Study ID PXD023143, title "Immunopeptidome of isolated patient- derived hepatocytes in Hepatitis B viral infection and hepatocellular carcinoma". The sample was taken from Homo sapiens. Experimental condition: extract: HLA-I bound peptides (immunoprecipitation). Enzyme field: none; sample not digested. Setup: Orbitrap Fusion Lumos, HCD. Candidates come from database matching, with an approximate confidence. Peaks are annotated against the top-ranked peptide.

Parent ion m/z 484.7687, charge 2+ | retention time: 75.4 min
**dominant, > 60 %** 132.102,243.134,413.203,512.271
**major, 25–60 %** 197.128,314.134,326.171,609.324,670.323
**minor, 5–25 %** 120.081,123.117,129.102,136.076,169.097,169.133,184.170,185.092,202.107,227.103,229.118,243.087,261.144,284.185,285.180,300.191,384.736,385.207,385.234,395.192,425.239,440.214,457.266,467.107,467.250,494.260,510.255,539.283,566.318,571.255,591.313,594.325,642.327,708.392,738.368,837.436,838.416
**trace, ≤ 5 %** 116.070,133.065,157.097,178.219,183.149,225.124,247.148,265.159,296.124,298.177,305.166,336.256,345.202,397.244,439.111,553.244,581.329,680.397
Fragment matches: 132.102 y1+, 261.144 y2+, 457.266 y4+, 185.092 b2+, 314.134 b3+, 413.203 b4+, 512.271 b5+, 609.324 b6+, 708.392 b7+, 837.436 b8+, 243.134 y2-H2O+, 296.124 b3-H2O+, 395.192 b4-H2O+, 494.260 b5-H2O+, 591.313 b6-H2O+, 157.097 a2+, 385.207 a4+, 581.329 a6+, 680.397 a7+, 169.133 VP-CO internal, 197.128 VP internal, 227.103 PE internal, 229.118 EV internal, 326.171 PEV internal, 425.239 PEVV internal
First choice: SPEVVPVEL (0.99)
Mods: none
Calculated mass: 967.5226 Da
Protein match: NACHT, LRR and PYD domains-containing protein 1 (NLRP1, Q9C000)
Protein positions: 1048-1056
Observed mass: 967.523 Da